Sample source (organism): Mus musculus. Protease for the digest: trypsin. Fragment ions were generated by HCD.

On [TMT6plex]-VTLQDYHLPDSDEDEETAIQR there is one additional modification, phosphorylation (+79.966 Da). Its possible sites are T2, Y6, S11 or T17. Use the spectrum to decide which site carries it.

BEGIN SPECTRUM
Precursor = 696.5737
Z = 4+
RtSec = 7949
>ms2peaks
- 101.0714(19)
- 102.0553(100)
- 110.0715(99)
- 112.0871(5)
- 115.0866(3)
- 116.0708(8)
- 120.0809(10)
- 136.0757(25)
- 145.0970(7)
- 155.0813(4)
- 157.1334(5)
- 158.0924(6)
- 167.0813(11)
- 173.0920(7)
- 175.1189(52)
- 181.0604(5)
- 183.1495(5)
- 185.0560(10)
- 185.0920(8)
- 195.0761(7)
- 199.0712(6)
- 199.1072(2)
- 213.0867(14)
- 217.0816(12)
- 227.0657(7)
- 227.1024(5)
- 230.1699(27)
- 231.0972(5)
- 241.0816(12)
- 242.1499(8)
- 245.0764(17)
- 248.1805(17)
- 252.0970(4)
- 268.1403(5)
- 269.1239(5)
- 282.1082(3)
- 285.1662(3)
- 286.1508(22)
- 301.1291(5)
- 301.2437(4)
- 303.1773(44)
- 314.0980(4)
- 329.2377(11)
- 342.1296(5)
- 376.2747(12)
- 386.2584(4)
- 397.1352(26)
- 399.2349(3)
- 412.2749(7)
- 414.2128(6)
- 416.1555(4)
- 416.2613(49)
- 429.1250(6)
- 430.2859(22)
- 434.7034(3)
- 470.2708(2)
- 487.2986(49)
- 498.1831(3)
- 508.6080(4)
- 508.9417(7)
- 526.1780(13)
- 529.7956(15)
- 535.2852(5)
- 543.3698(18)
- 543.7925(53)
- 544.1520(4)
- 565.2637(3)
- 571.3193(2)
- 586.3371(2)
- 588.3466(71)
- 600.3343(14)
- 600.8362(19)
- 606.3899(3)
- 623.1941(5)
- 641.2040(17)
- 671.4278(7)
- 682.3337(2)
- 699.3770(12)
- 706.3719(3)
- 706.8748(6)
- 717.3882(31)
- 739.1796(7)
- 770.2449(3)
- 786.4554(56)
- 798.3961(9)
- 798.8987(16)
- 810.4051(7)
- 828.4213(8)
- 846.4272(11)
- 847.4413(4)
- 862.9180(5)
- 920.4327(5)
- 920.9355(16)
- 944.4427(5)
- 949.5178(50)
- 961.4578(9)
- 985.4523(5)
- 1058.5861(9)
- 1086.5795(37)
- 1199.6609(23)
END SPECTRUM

Agreement with b7 2+ at 543.7925, b6 at 949.5178 and b7 at 1086.5795 is found for S11 but not for Y6. The ions y5 at 588.3466, y6 at 717.3882 and y7 at 846.4272 fit S11 and not T17. Ion(s) b7 2+ at 543.7925, b5 at 786.4554 and b6 at 949.5178: match for S11, no match for T2. The peptide is [TMT6plex]-VTLQDYHLPDS[Phospho]DEDEETAIQR, with the modification on S11.

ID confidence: near certain
Assignments:
- 101.07: imm. Q
- 102.06: imm. E
- 110.07: imm. H
- 112.09: imm. R-NH3
- 136.08: imm. Y
- 145.10: internal TA-CO
- 155.08: internal TA-H2O
- 158.09: y1-NH3
- 173.09: internal TA
- 175.12: y1
- 185.09: internal PD-CO
- 213.09: internal PD
- 217.08: internal DE-CO
- 227.07: internal DE-H2O
- 230.17: intact tag
- 231.10: internal ET
- 242.15: internal LQ
- 245.08: internal DE
- 285.17: y2-H2O
- 286.15: y2-NH3
- 301.13: internal YH
- 301.24: a1
- 303.18: y2
- 329.24: b1
- 399.23: y3-NH3
- 412.27: b2-H2O
- 414.21: internal YHL
- 416.16: internal DYH
- 416.26: y3
- 430.29: b2
- 470.27: y4-NH3
- 487.30: y4
- 543.37: b3
- 543.79: b7 2+
- 571.32: y5-NH3
- 588.35: y5
- 600.33: b8 2+
- 600.84: b8 2+ 13C
- 671.43: b4
- 699.38: y6-H2O
- 706.37: b10 2+
- 717.39: y6
- 739.18: internal PDS[Phospho]DED
- 786.46: b5
- 798.40: b12-H3PO4 2+
- 798.90: b12-H3PO4 2+ 13C
- 828.42: y7-H2O
- 846.43: y7
- 862.92: b13-H3PO4 2+
- 920.43: b14-H3PO4 2+
- 949.52: b6
- 961.46: y8
- 1058.59: a7
- 1086.58: b7
- 1199.66: b8